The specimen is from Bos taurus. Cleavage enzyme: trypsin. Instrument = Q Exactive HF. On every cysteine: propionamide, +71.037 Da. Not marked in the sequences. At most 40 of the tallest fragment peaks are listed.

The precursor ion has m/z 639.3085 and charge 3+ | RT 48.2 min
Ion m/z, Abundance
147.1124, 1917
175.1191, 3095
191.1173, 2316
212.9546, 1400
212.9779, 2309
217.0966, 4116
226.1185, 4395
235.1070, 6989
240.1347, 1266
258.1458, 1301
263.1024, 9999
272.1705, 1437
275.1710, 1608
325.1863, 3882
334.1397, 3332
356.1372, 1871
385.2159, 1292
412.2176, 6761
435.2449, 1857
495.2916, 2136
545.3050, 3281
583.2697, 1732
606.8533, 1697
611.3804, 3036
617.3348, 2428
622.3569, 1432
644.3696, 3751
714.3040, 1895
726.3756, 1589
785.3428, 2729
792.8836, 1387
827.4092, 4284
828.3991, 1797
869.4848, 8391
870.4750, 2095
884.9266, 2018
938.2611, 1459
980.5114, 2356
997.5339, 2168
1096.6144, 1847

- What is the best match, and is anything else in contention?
  FDAMSMHVQPQVAAQQK
Match confidence: 0.99

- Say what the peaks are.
  y1 (147.1124), int. QP (226.1185), a2 (235.1070), y2-NH3 (258.1458), b2 (263.1024), y2 (275.1710), int. VQP (325.1863), b3 (334.1397), int. SMH (356.1372), y3-H2O (385.2159), y8++ (435.2449), y5 (545.3050), y11++ (617.3348), y6 (644.3696), y13++ (726.3756), y15++ (827.4092), y8 (869.4848), y16++ (884.9266), y9-NH3 (980.5114), y9 (997.5339), y10 (1096.6144)